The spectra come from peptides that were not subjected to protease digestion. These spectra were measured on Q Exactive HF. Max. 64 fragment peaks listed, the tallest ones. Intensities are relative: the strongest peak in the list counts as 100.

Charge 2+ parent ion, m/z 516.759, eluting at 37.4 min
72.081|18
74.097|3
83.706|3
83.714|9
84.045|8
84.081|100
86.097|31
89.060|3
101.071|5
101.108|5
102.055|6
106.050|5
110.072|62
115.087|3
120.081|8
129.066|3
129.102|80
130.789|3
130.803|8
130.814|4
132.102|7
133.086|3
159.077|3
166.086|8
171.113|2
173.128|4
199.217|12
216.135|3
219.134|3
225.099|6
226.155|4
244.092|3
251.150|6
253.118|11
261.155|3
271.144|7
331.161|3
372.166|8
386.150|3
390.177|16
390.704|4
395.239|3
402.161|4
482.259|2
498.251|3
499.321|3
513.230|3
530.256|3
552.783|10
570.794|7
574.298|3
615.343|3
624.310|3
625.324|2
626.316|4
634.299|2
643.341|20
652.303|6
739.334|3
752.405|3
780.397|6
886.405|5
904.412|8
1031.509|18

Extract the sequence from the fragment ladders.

The precursor is at m/z 516.759, its charge is 2+, and its neutral mass is 1031.503 Da.

y series read C-terminus first; origin at water plus a proton (19.018):
y1 166.086: +147.068 = F
y2 253.118: +87.032 = S
y3 390.177: +137.059 = H
y5 574.298: +184.121 = tentatively A + L/I, order unknown
y? 904.412: +330.114 = an unassigned stretch
Between the last y ion and the whole peptide (MH+): 128.10 = K

b series from the N-terminal end, starting value H+ (1.007):
b2 216.135: +215.128 = tentatively K + S, order unknown
b3 331.161: +115.026 = D
b5 530.256: +199.095 = tentatively A + Q, order unknown
b6 643.341: +113.085 = L/I
b7 780.397: +137.056 = H
Subtract the last b ion from the whole peptide (MH+, less water): 234.10 = tentatively A + Y, or F + S, or H + P, order unknown

Across the two ladders, b 216.135 to the complement of y 904.412: 87.03 = S
Across the two ladders, b 331.161 to the complement of y 574.298: 128.06 = Q
Across the two ladders, b 530.256 to the complement of y 574.298: 71.04 = A

Result: KSDQALHSF, 1031.504 Da (calculated). The ladders do not distinguish L from I.

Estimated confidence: firm, 99%
Assigned peaks: 84.05 Imm-Q-NH3; 84.08 Imm-K-NH3; 86.10 Imm-L/I; 101.07 Imm-Q; 101.11 a1; 110.07 Imm-H; 120.08 Imm-F; 166.09 y1; 216.14 b2; 253.12 y2; 331.16 b3; 372.17 y3-H2O; 390.18 y3; 390.70 b7^2; 402.16 SDQA internal; 513.23 b5-NH3; 530.26 b5; 574.30 y5; 615.34 a6; 625.32 b6-H2O; 626.32 b6-NH3; 643.34 b6; 752.41 a7; 780.40 b7; 886.41 y8-H2O; 904.41 y8